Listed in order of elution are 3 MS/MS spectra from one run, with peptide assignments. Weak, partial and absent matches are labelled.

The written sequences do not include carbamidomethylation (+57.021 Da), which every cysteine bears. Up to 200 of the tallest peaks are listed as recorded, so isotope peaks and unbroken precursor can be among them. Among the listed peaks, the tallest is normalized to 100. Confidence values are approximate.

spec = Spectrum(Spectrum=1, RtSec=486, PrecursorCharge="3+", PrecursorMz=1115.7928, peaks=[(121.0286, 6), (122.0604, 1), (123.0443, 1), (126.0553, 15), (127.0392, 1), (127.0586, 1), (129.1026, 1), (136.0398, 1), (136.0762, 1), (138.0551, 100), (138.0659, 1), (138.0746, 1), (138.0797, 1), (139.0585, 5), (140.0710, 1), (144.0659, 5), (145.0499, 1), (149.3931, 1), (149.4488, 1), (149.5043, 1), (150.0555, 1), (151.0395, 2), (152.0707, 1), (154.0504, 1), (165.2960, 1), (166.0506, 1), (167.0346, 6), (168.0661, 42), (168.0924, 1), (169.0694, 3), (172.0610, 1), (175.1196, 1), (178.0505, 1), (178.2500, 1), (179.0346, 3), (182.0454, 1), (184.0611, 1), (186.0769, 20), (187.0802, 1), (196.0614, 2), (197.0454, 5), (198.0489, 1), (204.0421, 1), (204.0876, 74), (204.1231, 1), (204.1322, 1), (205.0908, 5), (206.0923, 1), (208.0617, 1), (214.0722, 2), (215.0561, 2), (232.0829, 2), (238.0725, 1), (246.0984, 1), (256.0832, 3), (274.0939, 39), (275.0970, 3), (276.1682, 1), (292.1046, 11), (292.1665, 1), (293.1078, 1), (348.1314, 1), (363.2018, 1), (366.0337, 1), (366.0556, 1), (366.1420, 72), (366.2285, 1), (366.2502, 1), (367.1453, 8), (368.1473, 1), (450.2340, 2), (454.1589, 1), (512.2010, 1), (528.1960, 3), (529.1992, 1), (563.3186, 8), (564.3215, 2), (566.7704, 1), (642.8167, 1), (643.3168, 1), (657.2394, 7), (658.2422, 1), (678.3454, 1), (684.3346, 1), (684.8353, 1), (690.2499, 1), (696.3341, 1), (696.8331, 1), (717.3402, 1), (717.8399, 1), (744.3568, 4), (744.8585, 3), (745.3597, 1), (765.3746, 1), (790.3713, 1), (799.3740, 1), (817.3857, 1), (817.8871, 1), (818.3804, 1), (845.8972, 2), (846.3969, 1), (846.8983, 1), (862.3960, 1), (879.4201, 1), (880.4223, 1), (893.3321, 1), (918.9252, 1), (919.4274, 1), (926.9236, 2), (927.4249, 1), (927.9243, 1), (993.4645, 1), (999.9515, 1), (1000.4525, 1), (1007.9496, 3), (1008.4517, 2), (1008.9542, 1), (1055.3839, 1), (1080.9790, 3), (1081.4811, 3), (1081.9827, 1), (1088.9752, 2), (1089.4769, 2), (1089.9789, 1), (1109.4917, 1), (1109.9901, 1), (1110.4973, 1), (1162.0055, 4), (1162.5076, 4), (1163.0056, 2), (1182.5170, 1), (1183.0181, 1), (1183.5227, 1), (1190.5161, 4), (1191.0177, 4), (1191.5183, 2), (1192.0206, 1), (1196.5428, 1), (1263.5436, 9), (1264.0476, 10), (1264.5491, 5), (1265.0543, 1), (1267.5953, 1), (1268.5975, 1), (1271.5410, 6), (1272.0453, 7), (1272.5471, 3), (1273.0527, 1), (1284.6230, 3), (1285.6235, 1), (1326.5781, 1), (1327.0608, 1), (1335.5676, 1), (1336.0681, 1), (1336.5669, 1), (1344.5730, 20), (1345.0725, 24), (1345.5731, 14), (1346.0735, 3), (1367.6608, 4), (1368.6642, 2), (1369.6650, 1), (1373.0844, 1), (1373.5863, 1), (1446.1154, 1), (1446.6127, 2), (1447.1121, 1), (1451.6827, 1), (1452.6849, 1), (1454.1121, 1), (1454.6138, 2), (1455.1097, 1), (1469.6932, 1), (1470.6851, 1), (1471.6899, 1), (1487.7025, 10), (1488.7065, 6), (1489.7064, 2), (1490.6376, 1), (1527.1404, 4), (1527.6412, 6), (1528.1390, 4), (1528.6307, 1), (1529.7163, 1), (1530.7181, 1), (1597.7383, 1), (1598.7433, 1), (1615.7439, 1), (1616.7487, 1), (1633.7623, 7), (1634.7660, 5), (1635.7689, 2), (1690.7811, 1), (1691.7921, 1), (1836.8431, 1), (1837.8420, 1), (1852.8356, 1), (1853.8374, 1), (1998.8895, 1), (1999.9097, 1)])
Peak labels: 138.0551 [oxonium HexNAc fragment] | 204.0876 [oxonium HexNAc] | 366.1420 [oxonium HexHexNAc] | 168.0661 [oxonium HexNAc-2H2O] | 274.0939 [oxonium NeuAc-H2O] | 186.0769 [oxonium HexNAc-H2O] | 292.1046 [oxonium NeuAc] | 1487.7025 [Y1] | 367.1453 [oxonium HexHexNAc 13C] | 563.3186 [y5] | 1633.7623 [Y1+Fuc] | 657.2394 [oxonium HexHexNAcNeuAc] | 1488.7065 [Y1 13C] | 1634.7660 [Y1+Fuc 13C] | 144.0659 [oxonium HexNAc fragment] | 205.0908 [oxonium HexNAc 13C] | 744.3568 [Y1++] | 528.1960 [oxonium Hex2HexNAc] | 275.0970 [oxonium NeuAc-H2O 13C] | 1007.9496 [Y4++] | 169.0694 [oxonium HexNAc-2H2O 13C] | 744.8585 [Y1++ 13C] | 1284.6230 [Y0] | 1008.4517 [Y4++ 13C] | 1088.9752 [Y5++] | 1089.4769 [Y5++ 13C] | 845.8972 [Y2++] | 450.2340 [y4] | 1489.7064 [Y1 13C2] | 926.9236 [Y3++] | 564.3215 [y5 13C] | 1635.7689 [Y1+Fuc 13C2] | 658.2422 [oxonium HexHexNAcNeuAc 13C] | 1285.6235 [Y0 13C] | 138.0746 [b2-NH3++] | 846.3969 [Y2++ 13C] | 187.0802 [oxonium HexNAc-H2O 13C] | 879.4201 [y8] | 927.4249 [Y3++ 13C] | 817.3857 [b7-H2O] | 642.8167 [Y0++] | 765.3746 [y7] | 293.1078 [oxonium NeuAc 13C] | 368.1473 [oxonium HexHexNAc 13C2] | 1008.9542 [Y4++ 13C2] | 1089.9789 [Y5++ 13C2] | 643.3168 [Y0++ 13C] | 745.3597 [Y1++ 13C2] | 529.1992 [oxonium Hex2HexNAc 13C] | 206.0923 [oxonium HexNAc 13C2] | 846.8983 [Y2++ 13C2] | 880.4223 [y8 13C] | 927.9243 [Y3++ 13C2]
Matches:
#1 YKN(+2059.73)NSDISSTR at M+1 | 90%
Chemical formula: C131H214N22O78
Neutral mass: 3344.357 Da (M+1 peak)
Order not shown by the fragments: Y1-N3, S5-D6, S8-R11

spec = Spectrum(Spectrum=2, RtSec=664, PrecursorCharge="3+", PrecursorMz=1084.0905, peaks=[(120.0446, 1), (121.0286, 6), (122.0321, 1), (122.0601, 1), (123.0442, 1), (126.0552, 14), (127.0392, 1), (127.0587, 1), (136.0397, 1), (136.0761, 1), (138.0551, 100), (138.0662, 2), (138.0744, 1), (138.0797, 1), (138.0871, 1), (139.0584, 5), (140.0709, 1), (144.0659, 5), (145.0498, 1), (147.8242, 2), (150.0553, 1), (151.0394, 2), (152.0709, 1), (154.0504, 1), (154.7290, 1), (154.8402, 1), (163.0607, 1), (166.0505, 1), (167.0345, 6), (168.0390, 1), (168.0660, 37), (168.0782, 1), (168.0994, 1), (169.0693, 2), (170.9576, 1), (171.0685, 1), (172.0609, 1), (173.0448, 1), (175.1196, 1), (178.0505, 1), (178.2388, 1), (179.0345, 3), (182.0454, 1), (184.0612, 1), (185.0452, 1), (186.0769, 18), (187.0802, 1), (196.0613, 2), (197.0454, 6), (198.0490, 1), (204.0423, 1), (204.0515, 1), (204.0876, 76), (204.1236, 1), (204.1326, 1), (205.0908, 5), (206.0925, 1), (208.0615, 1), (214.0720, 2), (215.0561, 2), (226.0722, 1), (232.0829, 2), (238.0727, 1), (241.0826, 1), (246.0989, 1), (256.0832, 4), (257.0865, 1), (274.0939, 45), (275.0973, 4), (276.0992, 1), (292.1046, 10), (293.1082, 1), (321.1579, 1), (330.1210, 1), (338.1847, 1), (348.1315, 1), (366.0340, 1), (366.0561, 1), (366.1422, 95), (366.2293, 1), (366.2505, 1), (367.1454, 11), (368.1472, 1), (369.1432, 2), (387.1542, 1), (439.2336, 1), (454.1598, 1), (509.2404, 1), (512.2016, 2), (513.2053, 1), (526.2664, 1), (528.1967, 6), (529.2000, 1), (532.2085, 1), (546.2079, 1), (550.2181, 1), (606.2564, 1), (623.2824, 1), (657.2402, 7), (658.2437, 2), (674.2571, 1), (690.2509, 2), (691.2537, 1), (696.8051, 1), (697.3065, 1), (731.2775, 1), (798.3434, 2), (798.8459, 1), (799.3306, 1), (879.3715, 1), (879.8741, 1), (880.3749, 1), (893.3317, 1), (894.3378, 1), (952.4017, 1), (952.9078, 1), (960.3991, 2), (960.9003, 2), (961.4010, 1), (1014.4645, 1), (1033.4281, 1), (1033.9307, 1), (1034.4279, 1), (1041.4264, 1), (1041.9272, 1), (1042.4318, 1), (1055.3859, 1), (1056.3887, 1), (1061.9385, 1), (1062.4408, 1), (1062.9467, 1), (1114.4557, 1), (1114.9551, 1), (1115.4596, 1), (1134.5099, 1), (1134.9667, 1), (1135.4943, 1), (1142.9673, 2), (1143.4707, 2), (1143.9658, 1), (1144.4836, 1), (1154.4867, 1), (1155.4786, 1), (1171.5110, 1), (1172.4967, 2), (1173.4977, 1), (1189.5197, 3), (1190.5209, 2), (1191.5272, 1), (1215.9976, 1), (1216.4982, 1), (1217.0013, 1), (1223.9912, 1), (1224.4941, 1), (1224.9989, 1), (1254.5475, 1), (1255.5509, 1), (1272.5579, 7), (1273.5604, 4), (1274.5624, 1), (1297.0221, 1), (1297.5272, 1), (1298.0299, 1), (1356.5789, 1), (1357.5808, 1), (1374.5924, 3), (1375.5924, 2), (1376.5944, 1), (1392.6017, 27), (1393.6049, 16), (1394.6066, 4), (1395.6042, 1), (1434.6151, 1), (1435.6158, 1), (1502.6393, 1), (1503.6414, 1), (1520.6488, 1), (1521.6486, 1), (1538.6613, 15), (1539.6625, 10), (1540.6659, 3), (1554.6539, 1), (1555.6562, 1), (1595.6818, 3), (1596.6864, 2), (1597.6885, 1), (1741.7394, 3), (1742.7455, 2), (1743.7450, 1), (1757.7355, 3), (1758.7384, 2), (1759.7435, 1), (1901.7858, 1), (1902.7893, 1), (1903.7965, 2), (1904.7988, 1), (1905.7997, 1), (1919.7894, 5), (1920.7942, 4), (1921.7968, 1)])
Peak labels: 138.0551 [oxonium HexNAc fragment] | 366.1422 [oxonium HexHexNAc] | 204.0876 [oxonium HexNAc] | 274.0939 [oxonium NeuAc-H2O] | 168.0660 [oxonium HexNAc-2H2O] | 1392.6017 [Y1] | 186.0769 [oxonium HexNAc-H2O] | 1393.6049 [Y1 13C] | 1538.6613 [Y1+Fuc] | 367.1454 [oxonium HexHexNAc 13C] | 1539.6625 [Y1+Fuc 13C] | 292.1046 [oxonium NeuAc] | 657.2402 [oxonium HexHexNAcNeuAc] | 528.1967 [oxonium Hex2HexNAc] | 205.0908 [oxonium HexNAc 13C] | 1919.7894 [Y4] | 144.0659 [oxonium HexNAc fragment] | 1394.6066 [Y1 13C2] | 275.0973 [oxonium NeuAc-H2O 13C] | 1920.7942 [Y4 13C] | 1595.6818 [Y2] | 1540.6659 [Y1+Fuc 13C2] | 1189.5197 [Y0] | 1757.7355 [Y3] | 1741.7394 [Y2+Fuc] | 1596.6864 [Y2 13C] | 1758.7384 [Y3 13C] | 169.0693 [oxonium HexNAc-2H2O 13C] | 512.2016 [oxonium HexHexNAcFuc] | 960.3991 [Y4++] | 1742.7455 [Y2+Fuc 13C] | 369.1432 [b3-H2O] | 1190.5209 [Y0 13C] | 960.9003 [Y4++ 13C] | 798.3434 [Y2++] | 658.2437 [oxonium HexHexNAcNeuAc 13C] | 696.8051 [Y1++] | 879.3715 [Y3++] | 1921.7968 [Y4 13C2] | 175.1196 [y1] | 1041.4264 [Y5++] | 368.1472 [oxonium HexHexNAc 13C2] | 187.0802 [oxonium HexNAc-H2O 13C] | 526.2664 [y4] | 293.1082 [oxonium NeuAc 13C] | 879.8741 [Y3++ 13C] | 1041.9272 [Y5++ 13C] | 529.2000 [oxonium Hex2HexNAc 13C] | 798.8459 [Y2++ 13C] | 1759.7435 [Y3 13C2] | 961.4010 [Y4++ 13C2] | 697.3065 [Y1++ 13C] | 1597.6885 [Y2 13C2] | 206.0925 [oxonium HexNAc 13C2] | 1743.7450 [Y2+Fuc 13C2] | 1395.6042 [Y1 13C3] | 513.2053 [oxonium HexHexNAcFuc 13C] | 1042.4318 [Y5++ 13C2] | 880.3749 [Y3++ 13C2] | 276.0992 [oxonium NeuAc-H2O 13C2] | 1191.5272 [Y0 13C2]
Matches:
#1 EEQYN(+2059.73)STYR at M+1 | 90%
Chemical formula: C129H201N19O77
Neutral mass: 3249.250 Da (M+1 peak)
Order not shown by the fragments: E1-N5, S6-Y8

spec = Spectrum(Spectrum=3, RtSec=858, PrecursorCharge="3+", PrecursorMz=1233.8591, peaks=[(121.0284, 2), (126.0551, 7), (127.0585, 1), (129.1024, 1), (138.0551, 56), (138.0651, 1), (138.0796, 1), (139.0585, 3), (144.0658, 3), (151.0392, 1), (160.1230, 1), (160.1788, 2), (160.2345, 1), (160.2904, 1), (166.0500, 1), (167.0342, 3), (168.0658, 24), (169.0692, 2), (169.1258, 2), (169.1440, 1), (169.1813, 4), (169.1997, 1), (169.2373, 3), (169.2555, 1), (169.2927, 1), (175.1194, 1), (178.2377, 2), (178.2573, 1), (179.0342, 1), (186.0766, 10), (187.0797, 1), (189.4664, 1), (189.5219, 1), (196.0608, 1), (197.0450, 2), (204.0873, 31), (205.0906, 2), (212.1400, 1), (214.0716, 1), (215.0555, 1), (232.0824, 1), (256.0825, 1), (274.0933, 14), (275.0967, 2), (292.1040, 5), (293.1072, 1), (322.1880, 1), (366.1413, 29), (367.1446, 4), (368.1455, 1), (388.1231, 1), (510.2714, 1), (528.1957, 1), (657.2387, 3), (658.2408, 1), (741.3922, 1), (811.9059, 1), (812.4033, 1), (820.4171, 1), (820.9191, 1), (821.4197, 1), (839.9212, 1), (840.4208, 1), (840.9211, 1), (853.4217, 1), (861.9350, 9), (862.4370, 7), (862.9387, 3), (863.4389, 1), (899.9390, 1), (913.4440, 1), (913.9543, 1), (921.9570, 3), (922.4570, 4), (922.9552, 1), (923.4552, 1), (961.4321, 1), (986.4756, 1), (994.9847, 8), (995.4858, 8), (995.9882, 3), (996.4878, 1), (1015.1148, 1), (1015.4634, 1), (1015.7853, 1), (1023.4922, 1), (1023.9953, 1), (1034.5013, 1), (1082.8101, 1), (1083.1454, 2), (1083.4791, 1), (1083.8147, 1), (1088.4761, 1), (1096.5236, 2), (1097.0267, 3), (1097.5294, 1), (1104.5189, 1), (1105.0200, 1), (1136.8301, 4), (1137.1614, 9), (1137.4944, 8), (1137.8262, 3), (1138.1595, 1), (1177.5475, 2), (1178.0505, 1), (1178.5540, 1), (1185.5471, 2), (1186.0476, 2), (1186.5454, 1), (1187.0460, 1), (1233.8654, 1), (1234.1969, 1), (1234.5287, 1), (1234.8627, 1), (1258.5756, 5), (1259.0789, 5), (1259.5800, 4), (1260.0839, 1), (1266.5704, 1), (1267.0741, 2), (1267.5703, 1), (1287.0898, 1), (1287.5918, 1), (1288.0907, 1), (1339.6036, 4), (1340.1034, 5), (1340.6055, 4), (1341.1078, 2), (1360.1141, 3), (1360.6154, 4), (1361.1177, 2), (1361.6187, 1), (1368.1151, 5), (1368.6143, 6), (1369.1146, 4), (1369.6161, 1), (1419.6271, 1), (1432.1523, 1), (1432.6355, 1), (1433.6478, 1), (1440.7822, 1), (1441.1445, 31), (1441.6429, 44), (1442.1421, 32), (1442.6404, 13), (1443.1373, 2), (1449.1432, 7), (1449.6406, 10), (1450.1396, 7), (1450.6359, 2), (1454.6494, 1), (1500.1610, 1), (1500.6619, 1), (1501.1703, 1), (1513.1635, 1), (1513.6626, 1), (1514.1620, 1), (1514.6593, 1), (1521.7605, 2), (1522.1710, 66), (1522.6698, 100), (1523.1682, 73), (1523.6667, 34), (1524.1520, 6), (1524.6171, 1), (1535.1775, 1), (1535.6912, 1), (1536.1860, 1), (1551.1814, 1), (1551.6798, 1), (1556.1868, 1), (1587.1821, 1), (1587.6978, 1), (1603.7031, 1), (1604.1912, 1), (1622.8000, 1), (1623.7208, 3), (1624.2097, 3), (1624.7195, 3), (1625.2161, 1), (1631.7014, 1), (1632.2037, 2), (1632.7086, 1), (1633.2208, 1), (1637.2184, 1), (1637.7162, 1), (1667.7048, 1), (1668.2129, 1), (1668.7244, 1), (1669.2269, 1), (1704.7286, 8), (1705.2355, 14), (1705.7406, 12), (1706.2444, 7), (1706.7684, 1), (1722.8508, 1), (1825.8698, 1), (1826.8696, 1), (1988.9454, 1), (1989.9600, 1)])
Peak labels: no assignments
Matches: unassigned
Neutral mass: 3698.555 Da

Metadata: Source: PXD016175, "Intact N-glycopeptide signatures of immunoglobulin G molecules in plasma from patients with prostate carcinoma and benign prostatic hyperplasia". The sample comes from Homo sapiens. The sample: material: blood plasma, purified IgG; clinical group: prostate carcinoma; extract: HILIC N-glycopeptide enrichment. Digested with trypsin. The peptide ions were fragmented by HCD; the mass spectrometer was Orbitrap Fusion Lumos.